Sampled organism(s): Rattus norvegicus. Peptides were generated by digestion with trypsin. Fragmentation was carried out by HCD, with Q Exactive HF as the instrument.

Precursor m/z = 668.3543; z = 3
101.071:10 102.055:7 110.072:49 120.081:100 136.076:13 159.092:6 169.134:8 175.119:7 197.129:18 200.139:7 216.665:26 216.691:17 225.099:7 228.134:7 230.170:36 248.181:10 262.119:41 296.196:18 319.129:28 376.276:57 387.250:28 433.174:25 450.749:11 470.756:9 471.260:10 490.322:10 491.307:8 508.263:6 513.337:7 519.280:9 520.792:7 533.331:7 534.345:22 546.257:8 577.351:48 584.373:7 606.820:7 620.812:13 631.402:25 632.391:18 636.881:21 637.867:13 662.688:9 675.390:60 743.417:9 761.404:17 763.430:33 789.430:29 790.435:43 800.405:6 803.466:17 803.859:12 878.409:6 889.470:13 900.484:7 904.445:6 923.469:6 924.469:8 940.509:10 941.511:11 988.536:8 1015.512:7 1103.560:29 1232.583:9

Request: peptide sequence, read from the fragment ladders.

Precursor record: m/z 668.3543 | charge 3+ | neutral mass 2002.041 Da.

We read the y series from the C-terminus, starting from water plus a proton (19.018):
y1 376.276: +357.258 = K(+229.16)
y2 490.322: +114.046 = N
y3 577.351: +87.029 = S
y4 763.430: +186.079 = W
y5 900.484: +137.054 = H
y6 1015.512: +115.028 = D
Delta (MH+ - last y): 987.54 = residues not identified by this step

Start at 1.007 (a proton) and follow the b series from the N-terminus:
b? 519.280: +518.273 = residues not identified by this step
b? 761.404: +242.124 = a gap that may be E + L/I (this step gives no order)
b? 889.470: +128.066 = Q
b? 988.536: +99.066 = V
b? 1103.560: +115.024 = D

Putting the steps together: [gap 518.273][gap 242.124]QVDHWSNK(tmt). This is not a full sequence.

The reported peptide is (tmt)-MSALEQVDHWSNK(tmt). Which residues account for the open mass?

(tmt)-MSA accounts for the 518.273 gap (calc. 518.273).
LE accounts for the 242.124 gap (calc. 242.127).
Calculated mass 2002.035 Da; observed 2002.041 Da.

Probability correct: 0.99
Fragment matches: 376.28 = y1, 110.07 = immonium H, 577.35 = y3, 230.17 = intact tag, 763.43 = y4, 1103.56 = b8, 761.40 = b5, 620.81 = b9^2, 889.47 = b6, 450.75 = y5^2, 101.07 = immonium Q, 490.32 = y2, 519.28 = b3, 662.69 = precursor-NH3^3, 988.54 = b7, 102.06 = immonium E, 900.48 = y5, 1015.51 = y6, 159.09 = immonium W, 508.26 = y6^2